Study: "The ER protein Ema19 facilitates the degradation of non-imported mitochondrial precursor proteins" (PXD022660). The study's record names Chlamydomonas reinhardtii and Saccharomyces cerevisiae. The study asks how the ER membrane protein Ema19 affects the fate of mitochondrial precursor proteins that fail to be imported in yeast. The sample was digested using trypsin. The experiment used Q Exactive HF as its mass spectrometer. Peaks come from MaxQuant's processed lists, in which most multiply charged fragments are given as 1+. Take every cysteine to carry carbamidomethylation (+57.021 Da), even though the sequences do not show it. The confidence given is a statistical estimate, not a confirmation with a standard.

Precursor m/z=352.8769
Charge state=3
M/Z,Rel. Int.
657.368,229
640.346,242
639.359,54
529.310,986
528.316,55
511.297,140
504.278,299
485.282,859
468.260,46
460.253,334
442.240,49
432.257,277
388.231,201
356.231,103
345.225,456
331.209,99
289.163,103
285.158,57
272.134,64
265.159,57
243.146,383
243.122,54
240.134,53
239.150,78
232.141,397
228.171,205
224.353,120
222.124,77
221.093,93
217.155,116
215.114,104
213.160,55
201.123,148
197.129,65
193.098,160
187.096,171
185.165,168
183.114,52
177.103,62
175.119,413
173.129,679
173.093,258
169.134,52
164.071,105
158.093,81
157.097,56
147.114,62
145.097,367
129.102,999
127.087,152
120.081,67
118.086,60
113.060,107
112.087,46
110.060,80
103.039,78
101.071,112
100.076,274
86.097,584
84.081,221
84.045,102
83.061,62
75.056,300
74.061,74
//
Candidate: ATVKQPSIGR (0.99)
Mods: none; Elemental formula: C45H81N15O14; Calculated mass: 1055.6087 Da; Precursor error: +0.1 ppm; Backbone bonds with an ion: 7 of 9; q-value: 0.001; Protein match: Isocitrate dehydrogenase [NAD] subunit 2, mitochondrial (IDH2, P28241); Protein positions: 16-25; Species: Saccharomyces cerevisiae; Observed mass: 1055.609 Da; Residues the ladder does not order: A1-T2, V3-K4
Annotation:
175.119: y1
232.141: y2
345.225: y3
432.257: y4
529.310: y5
265.159: y5++
657.368: y6
173.093: b2
528.316: b5
158.093: y1-NH3
215.114: y2-NH3
639.359: y6-H2O
640.346: y6-NH3
145.097: a2
356.231: internal VKQ
74.061: immonium T
84.045: immonium Q-NH3
84.081: immonium K-NH3
86.097: immonium L/I
101.071: immonium Q
112.087: immonium R-NH3